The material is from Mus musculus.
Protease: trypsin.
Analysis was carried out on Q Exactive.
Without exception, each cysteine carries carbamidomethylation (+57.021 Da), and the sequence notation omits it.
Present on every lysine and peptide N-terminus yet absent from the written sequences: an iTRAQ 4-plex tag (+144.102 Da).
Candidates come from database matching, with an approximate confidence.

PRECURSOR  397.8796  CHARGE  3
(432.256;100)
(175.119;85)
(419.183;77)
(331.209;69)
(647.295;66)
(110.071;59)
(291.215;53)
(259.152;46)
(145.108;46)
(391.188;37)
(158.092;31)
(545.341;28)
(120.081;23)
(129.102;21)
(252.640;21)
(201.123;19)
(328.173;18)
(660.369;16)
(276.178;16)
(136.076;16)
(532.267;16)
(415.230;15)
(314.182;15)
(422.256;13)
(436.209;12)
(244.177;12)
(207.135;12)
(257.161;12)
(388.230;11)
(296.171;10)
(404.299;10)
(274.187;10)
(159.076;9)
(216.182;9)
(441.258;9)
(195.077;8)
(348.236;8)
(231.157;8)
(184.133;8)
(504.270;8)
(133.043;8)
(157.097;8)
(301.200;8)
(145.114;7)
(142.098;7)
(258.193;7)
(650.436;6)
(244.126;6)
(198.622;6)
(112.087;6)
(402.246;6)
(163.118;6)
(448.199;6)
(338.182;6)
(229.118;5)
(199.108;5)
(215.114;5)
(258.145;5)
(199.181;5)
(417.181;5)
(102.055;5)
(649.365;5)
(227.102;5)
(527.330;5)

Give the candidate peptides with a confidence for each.
NCIDITGVR, very high

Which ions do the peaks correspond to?
432.256 (y4) | 175.119 (y1) | 419.183 (b2) | 331.209 (y3) | 647.295 (b4) | 259.152 (b1) | 145.108 (intact tag) | 391.188 (a2) | 158.092 (y1-NH3) | 545.341 (y5) | 129.102 (int GV-CO) | 201.123 (int ID-CO) | 660.369 (y6) | 532.267 (b3) | 415.230 (y4-NH3) | 314.182 (y3-NH3) | 257.161 (y2-NH3) | 274.187 (y2) | 159.076 (int TG) | 231.157 (a1) | 504.270 (a3) | 133.043 (imm. C(cam)) | 157.097 (int GV) | 112.087 (imm. R-NH3) | 229.118 (int ID) | 258.145 (int TGV) | 527.330 (y5-H2O)

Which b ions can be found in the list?
b1, b2, b3 and b4.

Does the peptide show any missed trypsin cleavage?
No missed sites.

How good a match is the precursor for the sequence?
With a calculated m/z of 397.8806, the error comes to -2.5 ppm.

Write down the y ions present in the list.
y1, y2, y3, y4, y5 and y6.